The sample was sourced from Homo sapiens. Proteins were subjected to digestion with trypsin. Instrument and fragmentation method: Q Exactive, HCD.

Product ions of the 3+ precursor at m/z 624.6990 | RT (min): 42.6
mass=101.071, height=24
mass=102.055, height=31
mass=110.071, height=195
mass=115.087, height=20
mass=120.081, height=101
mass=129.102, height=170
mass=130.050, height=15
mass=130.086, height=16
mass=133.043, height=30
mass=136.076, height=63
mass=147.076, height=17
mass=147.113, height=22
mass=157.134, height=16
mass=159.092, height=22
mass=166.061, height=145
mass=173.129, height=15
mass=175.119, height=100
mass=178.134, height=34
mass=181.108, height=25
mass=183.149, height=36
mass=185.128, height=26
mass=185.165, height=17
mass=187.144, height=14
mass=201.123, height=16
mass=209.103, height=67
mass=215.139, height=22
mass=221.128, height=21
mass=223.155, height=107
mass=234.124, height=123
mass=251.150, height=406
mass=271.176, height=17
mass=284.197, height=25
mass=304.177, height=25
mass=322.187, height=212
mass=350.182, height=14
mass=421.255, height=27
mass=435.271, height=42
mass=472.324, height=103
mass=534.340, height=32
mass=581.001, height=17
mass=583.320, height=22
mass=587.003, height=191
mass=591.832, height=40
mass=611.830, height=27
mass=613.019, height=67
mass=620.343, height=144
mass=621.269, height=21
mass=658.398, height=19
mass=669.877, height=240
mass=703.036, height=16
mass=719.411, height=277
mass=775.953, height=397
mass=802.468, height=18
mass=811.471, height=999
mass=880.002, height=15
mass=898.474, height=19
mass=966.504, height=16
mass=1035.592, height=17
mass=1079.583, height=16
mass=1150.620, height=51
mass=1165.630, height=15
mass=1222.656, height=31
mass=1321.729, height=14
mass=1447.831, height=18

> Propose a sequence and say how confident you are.
LHALVVGPGLGRDDALLR (prob. 99%)

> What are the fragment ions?
175.119,y1
472.324,y4
591.832,y11^2
620.343,y12^2
669.877,y13^2
719.411,y14^2
775.953,y15^2
811.471,y16^2
880.002,y17^2
587.003,y17^3
251.150,b2
322.187,b3
435.271,b4
534.340,b5
271.176,y2-NH3
898.474,y8-NH3
1165.630,y11-NH3
583.320,y11-NH3^2
1222.656,y12-NH3
611.830,y12-NH3^2
1321.729,y13-NH3
802.468,y16-H2O^2
304.177,b3-H2O
223.155,a2
157.134,internal AL-CO
181.108,internal HA-CO
185.128,internal AL
209.103,internal HA
284.197,internal ALV
421.255,internal HALV
110.071,H immonium